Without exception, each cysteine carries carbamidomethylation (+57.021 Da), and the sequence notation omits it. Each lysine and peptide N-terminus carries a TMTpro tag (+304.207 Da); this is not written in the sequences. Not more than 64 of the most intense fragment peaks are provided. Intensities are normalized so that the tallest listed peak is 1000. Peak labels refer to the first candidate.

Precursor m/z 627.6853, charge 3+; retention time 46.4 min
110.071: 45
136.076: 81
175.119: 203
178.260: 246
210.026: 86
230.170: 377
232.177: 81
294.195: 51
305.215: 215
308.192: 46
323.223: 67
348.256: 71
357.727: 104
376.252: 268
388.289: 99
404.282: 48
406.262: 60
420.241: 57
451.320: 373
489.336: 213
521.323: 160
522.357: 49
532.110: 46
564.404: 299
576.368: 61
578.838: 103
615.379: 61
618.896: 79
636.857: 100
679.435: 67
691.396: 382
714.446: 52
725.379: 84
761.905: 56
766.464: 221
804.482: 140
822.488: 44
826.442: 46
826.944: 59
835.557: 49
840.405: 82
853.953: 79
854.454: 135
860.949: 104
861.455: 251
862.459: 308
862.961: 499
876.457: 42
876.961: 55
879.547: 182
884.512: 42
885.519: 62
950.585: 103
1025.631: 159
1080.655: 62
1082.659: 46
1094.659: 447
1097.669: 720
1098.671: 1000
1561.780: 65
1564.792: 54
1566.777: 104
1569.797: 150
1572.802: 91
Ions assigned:
305.215: intact tag
175.119: y1
521.323: y6^2
578.838: y7^2
636.857: b6^2
725.379: b4
840.405: b5
136.076: Imm-Y
406.262: b1
761.905: b8^2
Assignment: TFGDDKYSLAR [fairly high]
Mods: only the fixed ones
Chemical formula: C72[13C]14H135N17[15N]4O25
Theoretical neutral mass: 1880.0289 Da
Precursor error: +2.7 ppm
Share of listed intensity explained: 12%
Cleavages seen: 6 of 10
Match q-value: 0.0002
Precursor neutral mass: 1880.034 Da
Order taken from the database: F2-D4, Y7-S8, L9-A10

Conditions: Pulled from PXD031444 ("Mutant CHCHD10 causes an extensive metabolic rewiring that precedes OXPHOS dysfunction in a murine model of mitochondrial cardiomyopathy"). The sample is from Mus musculus. The sample: material: heart. enzyme=trypsin. Peptides were fragmented with HCD and the spectra were recorded on Orbitrap Fusion Lumos.